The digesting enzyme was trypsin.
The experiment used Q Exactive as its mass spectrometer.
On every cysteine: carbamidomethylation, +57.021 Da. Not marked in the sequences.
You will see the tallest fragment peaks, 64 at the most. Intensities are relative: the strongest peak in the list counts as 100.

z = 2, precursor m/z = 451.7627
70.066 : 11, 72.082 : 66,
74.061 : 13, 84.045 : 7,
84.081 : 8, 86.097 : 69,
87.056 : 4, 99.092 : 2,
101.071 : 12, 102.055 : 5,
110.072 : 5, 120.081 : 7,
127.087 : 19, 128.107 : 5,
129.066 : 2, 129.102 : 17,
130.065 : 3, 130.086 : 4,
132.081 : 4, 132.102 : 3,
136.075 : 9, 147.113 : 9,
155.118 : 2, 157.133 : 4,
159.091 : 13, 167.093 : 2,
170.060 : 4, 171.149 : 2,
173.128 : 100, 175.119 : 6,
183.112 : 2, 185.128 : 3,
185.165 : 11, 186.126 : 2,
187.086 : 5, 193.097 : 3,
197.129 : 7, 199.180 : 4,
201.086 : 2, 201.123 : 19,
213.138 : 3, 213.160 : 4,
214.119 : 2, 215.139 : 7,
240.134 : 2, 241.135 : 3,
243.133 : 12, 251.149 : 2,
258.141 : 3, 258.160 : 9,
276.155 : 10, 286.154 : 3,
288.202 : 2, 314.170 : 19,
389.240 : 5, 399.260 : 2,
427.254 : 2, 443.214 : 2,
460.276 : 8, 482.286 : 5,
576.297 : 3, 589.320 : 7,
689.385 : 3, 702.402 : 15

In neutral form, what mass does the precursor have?
Multiplying (m/z − 1.00728) by 2 gives a neutral mass of 901.511 Da.

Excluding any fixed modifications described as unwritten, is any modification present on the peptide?
The answer is no.

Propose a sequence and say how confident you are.
SLLEALEK
Conf.: confident, 99%

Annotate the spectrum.
imm(E-H2O): 84.045
imm(K-NH3): 84.081
imm(L/I): 86.097
imm(E): 102.055
y1-H2O: 129.102
y1-NH3: 130.086
y1: 147.113
internal AL-CO: 157.133
a2: 173.128
b2-H2O: 183.112
internal AL: 185.128
internal EA: 201.086
b2: 201.123
internal LE-CO: 215.139
internal LE: 243.133
y2: 276.155
internal LEA: 314.170
y3: 389.240
internal LLEA: 427.254
internal EALE: 443.214
y4: 460.276
y5: 589.320
y6: 702.402

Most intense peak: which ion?
mz=173.128; ion=a2; description=the first 2 residues (SL), charge 1+, minus CO

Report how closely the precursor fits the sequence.
We calculate m/z 451.7633, so the error is -1.3 ppm.

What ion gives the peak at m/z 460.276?
At m/z 460.276 the ion is y4, which denotes the last 4 residues (ALEK), charge 1+.